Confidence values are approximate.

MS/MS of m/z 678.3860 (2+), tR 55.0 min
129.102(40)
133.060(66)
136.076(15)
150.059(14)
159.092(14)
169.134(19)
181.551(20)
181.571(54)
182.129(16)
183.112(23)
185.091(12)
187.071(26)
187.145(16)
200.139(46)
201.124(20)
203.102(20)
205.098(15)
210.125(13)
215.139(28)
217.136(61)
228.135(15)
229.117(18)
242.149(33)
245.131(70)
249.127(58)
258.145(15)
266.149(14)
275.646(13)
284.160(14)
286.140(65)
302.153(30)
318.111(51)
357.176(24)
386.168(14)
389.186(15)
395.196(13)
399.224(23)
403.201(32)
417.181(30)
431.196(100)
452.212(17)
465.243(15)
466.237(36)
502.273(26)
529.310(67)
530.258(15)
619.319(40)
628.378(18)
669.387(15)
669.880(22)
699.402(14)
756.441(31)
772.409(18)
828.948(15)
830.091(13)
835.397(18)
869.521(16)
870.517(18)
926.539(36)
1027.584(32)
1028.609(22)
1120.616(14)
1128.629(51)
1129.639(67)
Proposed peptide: QVTTGLQVPSAVR
Certainty: high, 99%
Monoisotopic mass: 1354.7569 Da
Error: +0.4 ppm
Bonds covered: 7 of 12
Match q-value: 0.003
From protein: Fibronectin type III and SPRY domain-containing protein 1 (FSD1, Q9BTV5)
Location: 467-479
Cleavage: one end was not made by the enzyme
Interpreted peaks: y11 13C 1129.64, y5 529.31, y11 1128.63, a2 200.14, y9 926.54, y10 1027.58, y7 756.44, precursor-17^2+ 669.88, y6 628.38, y8 13C 870.52, y8 869.52, b2 228.14, precursor-18^2+ 669.39, b2-18 210.13

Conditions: The origin of the sample is Homo sapiens. Sarkosyl-insoluble, pronase-treated TDP-43 filaments dissolved in HFIP, reduced, alkylated, chymotrypsin-digested, STAGE-tip fractionated; nanoLC C18 (HSS T3) on Orbitrap Eclipse, DDA HCD MS2. The protease used was chymotrypsin. Instrument used: Orbitrap Eclipse. Fragmentation used: HCD.